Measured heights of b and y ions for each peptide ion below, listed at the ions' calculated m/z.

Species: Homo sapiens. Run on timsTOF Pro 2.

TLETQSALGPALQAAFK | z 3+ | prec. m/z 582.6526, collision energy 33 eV
423.248 <100> <y8^2+>
564.314 <68> <y5>
573.288 <69> <b5>
660.320 <58> <b6>
677.398 <70> <y6>
731.357 <88> <b7>
748.435 <55> <y7>
902.509 <45> <y9>

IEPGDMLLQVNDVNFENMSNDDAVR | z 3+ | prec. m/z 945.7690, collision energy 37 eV
575.278 <71> <y5>
643.276 <100> <b6>
689.321 <90> <y6>
756.360 <58> <b7>
776.353 <56> <y7>
869.444 <70> <b8>
907.394 <59> <y8>
919.902 <67> <y16^2+>
983.932 <99> <y17^2+>
997.502 <43> <b9>
1150.479 <58> <y10>

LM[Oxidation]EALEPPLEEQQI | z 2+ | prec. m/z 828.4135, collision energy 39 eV
260.160 <80> <y2>
261.127 <77> <b2>
390.169 <79> <b3>
461.206 <76> <b4>
517.262 <52> <y4>
574.291 <65> <b5>
646.304 <49> <y5>
703.333 <94> <b6>
800.386 <42> <b7>
856.441 <27> <y7>
953.494 <100> <y8>
1082.536 <56> <y9>
1139.565 <39> <b10>
1195.620 <44> <y10>
1268.608 <26> <b11>

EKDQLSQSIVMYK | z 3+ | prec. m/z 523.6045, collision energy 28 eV
310.176 <43> <y2>
327.188 <30> <y5^2+>
351.177 <49> <b6^2+>
373.172 <24> <b3>
434.733 <43> <y7^2+>
441.217 <38> <y3>
501.230 <39> <b4>
540.285 <100> <y4>
614.314 <35> <b5>
653.369 <63> <y5>
701.346 <24> <b6>
740.401 <57> <y6>
829.405 <22> <b7>
868.460 <57> <y7>
916.437 <15> <b8>
955.492 <20> <y8>

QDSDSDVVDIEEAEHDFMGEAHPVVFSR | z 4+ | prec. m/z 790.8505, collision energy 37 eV
244.093 <30> <b2>
352.708 <70> <y6^2+>
446.152 <48> <b4>
508.288 <78> <y4>
607.356 <43> <y5>
615.308 <18> <y11^2+>
704.409 <100> <y6>
746.356 <100> <y13^2+>
814.886 <30> <y14^2+>
914.925 <57> <y16^2+>
961.375 <47> <b9>
1043.968 <41> <y18^2+>
1098.569 <39> <y10>
1158.024 <56> <y20^2+>

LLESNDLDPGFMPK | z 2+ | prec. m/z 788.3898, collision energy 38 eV
227.175 <35> <b2>
356.218 <31> <b3>
375.206 <41> <y3>
557.293 <48> <b5>
579.296 <36> <y5>
672.320 <50> <b6>
676.349 <100> <y6>
791.376 <43> <y7>
900.431 <51> <b8>
904.460 <24> <y8>
1019.487 <58> <y9>
1201.573 <32> <b11>
1220.562 <36> <y11>
1349.604 <31> <y12>

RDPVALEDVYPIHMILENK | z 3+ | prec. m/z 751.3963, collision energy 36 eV
261.156 <83> <y2>
448.727 <100> <b8^2+>
498.261 <62> <b9^2+>
503.282 <57> <y4>
539.294 <44> <b5>
547.805 <75> <y9^2+>
579.793 <72> <b10^2+>
616.366 <42> <y5>
628.320 <77> <b11^2+>
629.337 <67> <y10^2+>
652.378 <70> <b6>
678.871 <53> <y11^2+>
747.407 <32> <y6>
753.391 <44> <b13^2+>
781.420 <48> <b7>
818.911 <41> <b14^2+>
875.453 <54> <b15^2+>
884.466 <25> <y7>
896.447 <46> <b8>
931.995 <4> <b16^2+>
995.516 <35> <b9>
996.517 <54> <b17^2+>
1094.603 <30> <y9>
1158.579 <33> <b10>
1368.716 <15> <b12>

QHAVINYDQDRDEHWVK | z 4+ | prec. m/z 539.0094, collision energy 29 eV
407.198 <61> <y6^2+>
413.714 <32> <b7^2+>
436.230 <60> <b4>
549.314 <66> <b5>
664.305 <100> <y10^2+>
698.362 <46> <y5>
745.837 <90> <y11^2+>
802.858 <76> <y12^2+>

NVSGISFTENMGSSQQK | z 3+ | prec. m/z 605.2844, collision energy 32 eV
275.171 <56> <y2>
440.203 <12> <y8^2+>
471.256 <33> <b5>
490.262 <100> <y4>
555.248 <49> <y10^2+>
558.288 <41> <b6>
577.294 <35> <y5>
634.315 <91> <y6>
672.298 <29> <y12^2+>
705.357 <43> <b7>
765.356 <46> <y7>
800.867 <48> <y15^2+>
806.404 <30> <b8>
879.399 <33> <y8>
935.447 <22> <b9>
1008.441 <49> <y9>
1049.490 <43> <b10>
1109.489 <30> <y10>